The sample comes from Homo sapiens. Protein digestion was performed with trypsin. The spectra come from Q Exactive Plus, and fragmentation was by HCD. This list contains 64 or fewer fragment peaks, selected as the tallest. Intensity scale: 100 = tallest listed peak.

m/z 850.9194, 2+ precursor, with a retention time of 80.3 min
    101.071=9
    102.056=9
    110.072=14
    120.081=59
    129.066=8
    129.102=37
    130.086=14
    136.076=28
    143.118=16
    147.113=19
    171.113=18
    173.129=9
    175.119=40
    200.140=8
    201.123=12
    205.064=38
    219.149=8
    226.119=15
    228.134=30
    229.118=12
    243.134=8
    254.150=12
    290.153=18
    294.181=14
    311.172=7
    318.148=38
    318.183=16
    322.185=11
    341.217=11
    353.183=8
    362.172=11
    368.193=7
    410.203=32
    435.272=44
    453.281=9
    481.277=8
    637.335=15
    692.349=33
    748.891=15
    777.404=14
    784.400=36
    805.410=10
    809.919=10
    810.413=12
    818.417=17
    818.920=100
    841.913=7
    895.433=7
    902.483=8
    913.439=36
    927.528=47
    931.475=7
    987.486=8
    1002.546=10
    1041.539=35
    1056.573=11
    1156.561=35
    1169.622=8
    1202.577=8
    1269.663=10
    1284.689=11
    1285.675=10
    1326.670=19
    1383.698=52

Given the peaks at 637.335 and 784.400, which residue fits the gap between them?
A difference of 147.065 is observed; it matches phenylalanine (F), residue mass 147.068.

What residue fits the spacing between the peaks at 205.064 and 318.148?
The difference is 113.084, which corresponds to leucine or isoleucine (L/I), residue mass 113.084.

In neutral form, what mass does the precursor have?
The value is 1699.824 Da, the product of (m/z − 1.00728) and 2.

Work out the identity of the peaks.
175.119 -> y1 +R | 322.185 -> y2 +F | 435.272 -> y3 +I | 637.335 -> y5 +SD | 784.400 -> y6 +F | 913.439 -> y7 +E | 1041.539 -> y8 +K | 1156.561 -> y9 +D | 1326.670 -> y11 +GL | 1383.698 -> y12 +G | 692.349 -> y12^2+ | 748.891 -> y13^2+ +I | 777.404 -> y14^2+ +G | 205.064 -> b2 +M(ox)G | 318.148 -> b3 +I | 895.433 -> y7-H2O | 254.150 -> b3-CH4SO | 311.172 -> b4-CH4SO | 368.193 -> b5-CH4SO | 481.277 -> b6-CH4SO | 1202.577 -> b12-CH4SO | 290.153 -> a3 | 818.920 -> p-CH4SO^2+ | 841.913 -> p-H2O^2+ | 143.118 -> internal GI-CO | 171.113 -> internal GI | 201.123 -> internal LD-CO | 228.134 -> internal GIG | 229.118 -> internal LD | 341.217 -> internal IGGL | 102.056 -> imm(E) | 120.081 -> imm(F)

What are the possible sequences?
* M(ox)GIGGLDKEFSDIFR | almost certain, 99%

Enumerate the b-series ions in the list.
b2 and b3.